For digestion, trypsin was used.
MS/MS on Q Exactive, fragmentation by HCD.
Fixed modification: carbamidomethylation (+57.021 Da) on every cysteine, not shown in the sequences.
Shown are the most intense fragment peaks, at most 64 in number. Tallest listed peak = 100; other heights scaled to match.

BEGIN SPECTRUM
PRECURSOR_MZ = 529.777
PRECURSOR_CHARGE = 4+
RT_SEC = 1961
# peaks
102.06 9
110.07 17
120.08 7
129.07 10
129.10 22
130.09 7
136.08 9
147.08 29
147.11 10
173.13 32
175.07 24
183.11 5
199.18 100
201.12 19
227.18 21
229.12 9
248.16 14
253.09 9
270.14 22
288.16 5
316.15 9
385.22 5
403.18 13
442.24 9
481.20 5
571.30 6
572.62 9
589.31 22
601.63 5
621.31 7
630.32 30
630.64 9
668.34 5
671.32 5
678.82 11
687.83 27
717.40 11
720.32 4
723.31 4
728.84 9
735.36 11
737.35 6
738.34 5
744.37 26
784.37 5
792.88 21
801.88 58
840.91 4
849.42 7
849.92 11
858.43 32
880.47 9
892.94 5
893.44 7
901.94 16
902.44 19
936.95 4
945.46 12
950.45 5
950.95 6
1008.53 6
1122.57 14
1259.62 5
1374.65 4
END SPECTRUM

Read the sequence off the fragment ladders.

At charge 4+, a precursor m/z of 529.777 gives a neutral mass of 2115.079 Da.

y series, C-terminal end first, starting from the mass of water plus a proton (19.018):
y1 147.11: +128.09 = K
y2 248.16: +101.05 = T
y3 385.22: +137.06 = H
y4 442.24: +57.02 = G
y5 589.31: +147.07 = F
y6 717.40: +128.09 = K
y7 880.47: +163.07 = Y
y8 1008.53: +128.06 = Q
y9 1122.57: +114.04 = N
y10 1259.62: +137.05 = H
y11 1374.65: +115.03 = D
Remaining mass between the last y ion and MH+: 741.44 = an unresolved gap

These singly charged ions give only part of the sequence: <gap 741.44>DHNQYKFGHTK.

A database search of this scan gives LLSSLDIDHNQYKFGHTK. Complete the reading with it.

741.44: LLSSLDI, 741.427 by calculation
The whole peptide comes to 2115.075 Da, against 2115.079 measured.

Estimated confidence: very high
Peak identities: 110.07: immonium H, 120.08: immonium F, 129.10: y1-H2O+, 130.09: y1-NH3+, 136.08: immonium Y, 147.08: internal SS-CO, 147.11: y1+, 173.13: internal LS-CO, 175.07: internal SS, 183.11: internal LS-H2O, 199.18: a2+, 201.12: internal LS, 227.18: b2+, 229.12: internal LD, 248.16: y2+, 253.09: internal DH, 270.14: internal LSS-H2O, 288.16: internal LSS, 316.15: internal SLD, 385.22: y3+, 403.18: internal SSLD, 442.24: y4+, 481.20: internal DIDH, 571.30: y5-H2O+, 572.62: y14+++, 589.31: y5+, 601.63: y15+++, 621.31: y10-H2O++, 630.32: y10++, 630.64: y16+++, 668.34: y17+++, 678.82: y11-H2O++, 687.83: y11++, 717.40: y6+, 735.36: y12-H2O++, 744.37: y12++, 792.88: y13-H2O++, 801.88: y13++, 849.42: y14-H2O++, 849.92: y14-NH3++, 858.43: y14++, 880.47: y7+, 892.94: y15-H2O++, 893.44: y15-NH3++, 901.94: y15++, 902.44: y15++ isotope, 936.95: y16-NH3++, 945.46: y16++, 1008.53: y8+, 1122.57: y9+, 1259.62: y10+, 1374.65: y11+